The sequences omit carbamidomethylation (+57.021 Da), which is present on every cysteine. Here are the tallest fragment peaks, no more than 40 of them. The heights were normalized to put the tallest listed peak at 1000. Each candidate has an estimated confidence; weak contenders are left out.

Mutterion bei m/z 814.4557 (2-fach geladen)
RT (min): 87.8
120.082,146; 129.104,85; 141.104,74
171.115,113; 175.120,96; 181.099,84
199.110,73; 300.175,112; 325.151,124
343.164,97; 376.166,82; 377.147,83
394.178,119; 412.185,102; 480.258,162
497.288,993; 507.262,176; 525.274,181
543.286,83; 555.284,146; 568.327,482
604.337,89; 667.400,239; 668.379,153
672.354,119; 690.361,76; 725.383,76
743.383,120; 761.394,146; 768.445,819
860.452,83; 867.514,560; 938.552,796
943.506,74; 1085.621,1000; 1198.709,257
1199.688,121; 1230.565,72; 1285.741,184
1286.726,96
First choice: SGPTSLFAVTVAPPGAR (0.99)
Chemical formula: C73H118N20O22
Error: +14.7 ppm
Cleavages seen: 10 of 16
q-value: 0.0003
Species: Homo sapiens
Precursor neutral mass: 1626.897 Da
Order not shown by the fragments: S1-T4, P13-A16
Peak identities: immonium F = 120.082 | int. AV = 171.115 | y1 = 175.120 | int. PT-H2O = 181.099 | int. PT = 199.110 | b4-H2O = 325.151 | b4 = 343.164 | b5-H2O = 412.185 | y5-NH3 = 480.258 | y5 = 497.288 | b6-H2O = 525.274 | b6 = 543.286 | y6 = 568.327 | y7 = 667.400 | b8-H2O = 743.383 | b8 = 761.394 | y8 = 768.445 | b9 = 860.452 | y9 = 867.514 | y10 = 938.552 | b10-H2O = 943.506 | y11 = 1085.621 | y12 = 1198.709 | y13 = 1285.741

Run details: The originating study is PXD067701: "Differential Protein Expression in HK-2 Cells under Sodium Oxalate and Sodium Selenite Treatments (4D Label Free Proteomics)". Sample: Homo sapiens. Sample details: strain: HK-2; material: cells. Protein digestion was performed with trypsin. The fragmentation method was HCD, and the measurements were made on Q Exactive.